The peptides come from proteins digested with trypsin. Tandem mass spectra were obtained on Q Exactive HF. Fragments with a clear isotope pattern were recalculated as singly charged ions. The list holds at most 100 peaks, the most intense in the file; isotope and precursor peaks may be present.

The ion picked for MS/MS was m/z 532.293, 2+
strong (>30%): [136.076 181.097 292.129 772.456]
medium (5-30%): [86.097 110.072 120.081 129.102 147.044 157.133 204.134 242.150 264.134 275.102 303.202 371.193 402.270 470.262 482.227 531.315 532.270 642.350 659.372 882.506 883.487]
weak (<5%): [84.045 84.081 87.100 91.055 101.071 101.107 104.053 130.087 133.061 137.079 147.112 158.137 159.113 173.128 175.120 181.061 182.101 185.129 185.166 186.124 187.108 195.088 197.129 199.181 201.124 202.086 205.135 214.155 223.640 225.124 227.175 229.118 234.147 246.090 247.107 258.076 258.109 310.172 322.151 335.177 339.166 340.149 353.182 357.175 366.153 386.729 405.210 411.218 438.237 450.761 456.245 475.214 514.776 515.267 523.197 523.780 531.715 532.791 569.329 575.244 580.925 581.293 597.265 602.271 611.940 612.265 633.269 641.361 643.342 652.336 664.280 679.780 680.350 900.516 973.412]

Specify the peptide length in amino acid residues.
9 residues long.

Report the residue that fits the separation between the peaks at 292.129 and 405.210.
A residue mass of 113.084, that of leucine or isoleucine (L/I), matches the observed gap of 113.081.

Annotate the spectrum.
imm Y (136.076) | b2 (292.129) | y7 (772.456) | y2 (204.134) | y6 (659.372) | imm L/I (86.097) | y3 (303.202) | b2-NH3 (275.102) | y8-H2O (882.506) | y8-NH3 (883.487) | internal IQEV (470.262) | y1-H2O (129.102) | y4 (402.270) | internal IQE (371.193) | y6-NH3 (642.350) | internal QI (242.150) | a2 (264.134) | y1 (147.112) | internal QEV (357.175) | imm K-NH3 (84.081) | imm Q (101.071) | y2-NH3 (187.108) | y2-H2O (186.124) | y8 (900.516) | imm Y M+1 (137.079) | internal QEVV (456.245) | internal QE (258.109) | y1-NH3 (130.087) | internal IQE-H2O (353.182) | precursor-NH3^2 (523.780) | b3 (405.210) | y6-H2O (641.361) | internal EV-CO (201.124) | internal QI-CO (214.155) | internal EV (229.118) | imm E-H2O (84.045) | y8^2 (450.761) | internal QEV-H2O (339.166) | imm L/I M+1 (87.100) | y7^2 (386.729) | y2 M+1 (205.135) | imm K (101.107)

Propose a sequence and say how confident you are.
YQIQEVVGK
Assignment confidence: 0.99

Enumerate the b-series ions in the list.
b2 and b3.

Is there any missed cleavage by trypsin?
Count: 0.

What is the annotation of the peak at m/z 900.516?
The peak at m/z 900.516 comes from y8, that is, the last 8 residues (QIQEVVGK), charge 1+.